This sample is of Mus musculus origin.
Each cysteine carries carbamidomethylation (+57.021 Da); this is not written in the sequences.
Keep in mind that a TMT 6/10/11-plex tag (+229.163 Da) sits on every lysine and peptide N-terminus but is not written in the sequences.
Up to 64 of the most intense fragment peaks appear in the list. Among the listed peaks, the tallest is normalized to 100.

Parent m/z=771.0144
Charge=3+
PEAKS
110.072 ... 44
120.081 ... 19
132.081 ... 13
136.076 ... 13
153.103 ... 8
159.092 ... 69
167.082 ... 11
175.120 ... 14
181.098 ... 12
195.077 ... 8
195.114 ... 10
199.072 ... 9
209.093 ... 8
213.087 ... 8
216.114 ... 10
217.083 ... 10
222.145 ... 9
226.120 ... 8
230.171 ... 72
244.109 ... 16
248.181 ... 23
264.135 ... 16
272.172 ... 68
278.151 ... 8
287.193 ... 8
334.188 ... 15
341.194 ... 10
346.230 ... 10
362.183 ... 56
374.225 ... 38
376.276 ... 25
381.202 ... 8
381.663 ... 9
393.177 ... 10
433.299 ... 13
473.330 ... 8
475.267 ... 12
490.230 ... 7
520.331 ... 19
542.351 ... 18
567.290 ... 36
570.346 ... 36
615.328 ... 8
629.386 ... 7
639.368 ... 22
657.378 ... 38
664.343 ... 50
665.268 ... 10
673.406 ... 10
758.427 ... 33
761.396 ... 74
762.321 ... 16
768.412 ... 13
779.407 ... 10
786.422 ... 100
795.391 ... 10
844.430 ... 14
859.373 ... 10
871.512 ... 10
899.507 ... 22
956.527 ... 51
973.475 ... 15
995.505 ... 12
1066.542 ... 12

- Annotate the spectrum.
  159.092 immonium W | 175.120 y1 | 195.114 internal-PP | 199.072 internal-SE-H2O | 216.114 internal-GW-CO | 217.083 internal-SE | 230.171 whole tag | 244.109 internal-GW | 272.172 y2 | 287.193 b1 | 341.194 y3-H3PO4 | 346.230 a2 | 374.225 b2 | 381.202 y7-H3PO4++ | 381.663 y6++ | 542.351 a4 | 567.290 y5-H3PO4 | 570.346 b4 | 629.386 a5 | 639.368 b5-H2O | 657.378 b5 | 664.343 y6-H3PO4 | 665.268 y5 | 758.427 a6 | 761.396 y7-H3PO4 | 762.321 y6 | 768.412 b6-H2O | 786.422 b6 | 859.373 y7 | 871.512 a7 | 899.507 b7 | 956.527 b8

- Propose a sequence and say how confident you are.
  * GSPVSEIGWET(ph)PPPES(ph)PR 0.99